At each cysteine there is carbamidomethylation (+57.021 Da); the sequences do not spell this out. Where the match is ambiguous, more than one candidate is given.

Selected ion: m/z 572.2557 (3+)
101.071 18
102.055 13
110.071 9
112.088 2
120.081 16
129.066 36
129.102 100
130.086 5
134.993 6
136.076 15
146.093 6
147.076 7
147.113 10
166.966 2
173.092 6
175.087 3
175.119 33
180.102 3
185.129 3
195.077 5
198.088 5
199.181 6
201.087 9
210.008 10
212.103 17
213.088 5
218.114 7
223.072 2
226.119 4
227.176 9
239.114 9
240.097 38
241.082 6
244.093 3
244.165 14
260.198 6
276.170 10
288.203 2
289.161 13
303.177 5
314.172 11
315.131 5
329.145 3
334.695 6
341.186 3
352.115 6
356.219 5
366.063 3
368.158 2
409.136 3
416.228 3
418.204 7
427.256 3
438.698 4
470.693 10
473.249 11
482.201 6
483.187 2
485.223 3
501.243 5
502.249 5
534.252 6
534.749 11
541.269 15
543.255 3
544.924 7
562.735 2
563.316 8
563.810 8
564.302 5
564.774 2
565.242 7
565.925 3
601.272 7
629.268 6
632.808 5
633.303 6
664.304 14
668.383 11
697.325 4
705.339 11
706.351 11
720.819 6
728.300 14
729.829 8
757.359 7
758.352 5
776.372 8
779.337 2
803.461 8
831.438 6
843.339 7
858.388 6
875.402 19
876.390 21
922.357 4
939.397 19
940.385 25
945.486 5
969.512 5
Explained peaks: {"y1 +R": 175.119, "y2 +N": 289.161, "y3 +E": 418.204, "y4 +M(ox)": 565.242, "y5 +Y": 728.300, "y6 +N(deam)": 843.339, "y7 +P": 940.385, "y7²⁺": 470.693, "y8²⁺ +K": 534.749, "y12²⁺": 729.829, "y4-CH4SO": 501.243, "y5-CH4SO": 664.304, "y6-CH4SO": 779.337, "y7-CH4SO": 876.390, "y7-H2O": 922.357, "y7-CH4SO²⁺": 438.698, "y12-H2O²⁺": 720.819, "b2-H2O": 239.114, "b2-NH3": 240.097, "b3-H2O": 368.158, "b5-H2O": 482.201, "b5-NH3": 483.187, "b6-H2O": 629.268, "b7-H2O": 757.359, "b7-NH3": 758.352, "b9-H2O²⁺": 485.223, "a1": 101.071, "internal-EGG": 244.093, "internal-QEG": 315.131, "immonium E": 102.055, "immonium R-NH3": 112.088, "immonium F": 120.081, "immonium Y": 136.076}
Ranked matches:
#1 QQEGGFKPN(deam)YM(ox)ENR [0.99]
Cleavages seen: 9 of 13
Species: Mus musculus
Precursor neutral mass: 1713.745 Da

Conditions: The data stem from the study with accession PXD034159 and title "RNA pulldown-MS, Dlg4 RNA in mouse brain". The biological material was derived from Mus musculus. Sample details: material: brain lysate; extract: RNA pulldown eluate (biotin elution). The digest was prepared with trypsin. The mass spectrometer used for acquisition was Q Exactive HF.